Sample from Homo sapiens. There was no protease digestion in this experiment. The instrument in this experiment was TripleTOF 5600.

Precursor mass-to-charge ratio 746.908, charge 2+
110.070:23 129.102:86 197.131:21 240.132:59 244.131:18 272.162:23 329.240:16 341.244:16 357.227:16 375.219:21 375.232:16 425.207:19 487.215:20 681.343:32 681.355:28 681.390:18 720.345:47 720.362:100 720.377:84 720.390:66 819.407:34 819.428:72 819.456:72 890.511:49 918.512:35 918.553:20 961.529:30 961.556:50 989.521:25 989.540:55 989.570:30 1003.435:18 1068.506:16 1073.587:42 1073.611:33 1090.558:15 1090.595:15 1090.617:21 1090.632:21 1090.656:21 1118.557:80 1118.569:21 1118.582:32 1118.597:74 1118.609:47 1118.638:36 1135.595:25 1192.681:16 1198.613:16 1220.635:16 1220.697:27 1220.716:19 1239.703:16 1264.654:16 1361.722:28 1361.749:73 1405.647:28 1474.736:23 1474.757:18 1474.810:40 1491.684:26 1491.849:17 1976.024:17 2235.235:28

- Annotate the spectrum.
  720.36 [b(6)], 819.43 [b(7)], 989.54 [b(9)], 961.56 [a(9)], 890.51 [a(8)], 918.51 [b(8)], 1118.58 [b(10)], 1361.72 [b(12)], 681.36 [b(12)(2+)], 989.52 [y(9)], 1118.57 [y(10)-H2O], 375.22 [y(3)], 244.13 [b(2)], 357.23 [b(3)], 329.24 [a(3)], 1090.60 [a(10)]

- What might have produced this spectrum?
  RSLFTDVVAEKDL
Posterior probability: 0.99

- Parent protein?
  Alpha-2-macroglobulin (A2M, Q7SIH1, Bos taurus), residues 71 to 83.

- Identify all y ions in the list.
  y3 and y9.

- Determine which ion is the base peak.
  That's b(6) at m/z 720.362, in other words the first 6 residues (RSLFTD), charge 1+.

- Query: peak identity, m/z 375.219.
  The peak at m/z 375.219 is the ion y(3), which here means the last 3 residues (KDL), charge 1+.